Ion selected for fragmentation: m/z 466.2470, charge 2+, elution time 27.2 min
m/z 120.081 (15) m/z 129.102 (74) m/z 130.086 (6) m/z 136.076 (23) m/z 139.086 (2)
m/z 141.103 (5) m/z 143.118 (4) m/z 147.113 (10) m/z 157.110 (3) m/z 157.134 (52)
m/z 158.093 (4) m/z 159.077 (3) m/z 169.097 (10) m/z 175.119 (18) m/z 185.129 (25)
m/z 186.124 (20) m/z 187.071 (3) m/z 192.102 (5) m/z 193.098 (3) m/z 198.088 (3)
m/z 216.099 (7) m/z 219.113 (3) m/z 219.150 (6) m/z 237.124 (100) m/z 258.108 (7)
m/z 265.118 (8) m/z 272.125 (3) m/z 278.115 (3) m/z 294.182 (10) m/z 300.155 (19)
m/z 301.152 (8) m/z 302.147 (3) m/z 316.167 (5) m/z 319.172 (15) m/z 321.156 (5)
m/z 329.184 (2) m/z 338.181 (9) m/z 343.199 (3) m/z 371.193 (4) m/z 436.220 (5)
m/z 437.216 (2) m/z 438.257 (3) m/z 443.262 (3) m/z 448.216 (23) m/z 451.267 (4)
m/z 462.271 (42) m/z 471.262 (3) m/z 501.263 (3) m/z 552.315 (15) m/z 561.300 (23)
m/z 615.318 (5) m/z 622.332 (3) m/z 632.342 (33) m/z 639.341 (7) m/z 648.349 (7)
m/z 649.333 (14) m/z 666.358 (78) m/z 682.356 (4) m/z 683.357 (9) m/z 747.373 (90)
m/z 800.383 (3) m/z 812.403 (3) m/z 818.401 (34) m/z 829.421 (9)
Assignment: LADALESGR
Est. probability: 99%
Mods: none
Monoisotopic mass: 930.4771 Da
Mass error: +2.6 ppm
Backbone bonds with an ion: 7 of 8
Source protein: Zgc:152830 (zgc:152830, A0A8C4IL49)
Position in protein: 169-177
Species: Dicentrarchus labrax
Assigned peaks: 157.110 [y1-H2O] | 157.134 [a2] | 158.093 [y1-NH3] | 175.119 [y1] | 185.129 [b2] | 216.099 [y4-NH3++] | 258.108 [int(ADA)] | 300.155 [b3] | 302.147 [y3-NH3] | 319.172 [y3] | 343.199 [a4] | 371.193 [b4] | 448.216 [y4] | 561.300 [y5] | 632.342 [y6] | 818.401 [y8]
Probably mixed in: TYNTIYR (2+), giving 265.118 [b2] | 338.181 [y2] | 451.267 [y3] | 552.315 [y4] | 666.358 [y5] | 829.421 [y6]

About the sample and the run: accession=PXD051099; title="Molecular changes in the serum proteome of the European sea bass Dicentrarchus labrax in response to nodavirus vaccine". Organism(s): Dicentrarchus labrax. Serum proteins run briefly into SDS-PAGE, excised as a single band, trypsin digested; peptides separated by reverse-phase nanoLC (Vanquish Neo) and analysed label-free on an Orbitrap Exploris 480. Sample conditions: material: blood serum. Peptides were generated by digestion with trypsin. Note that the instrument was Orbitrap Exploris 480.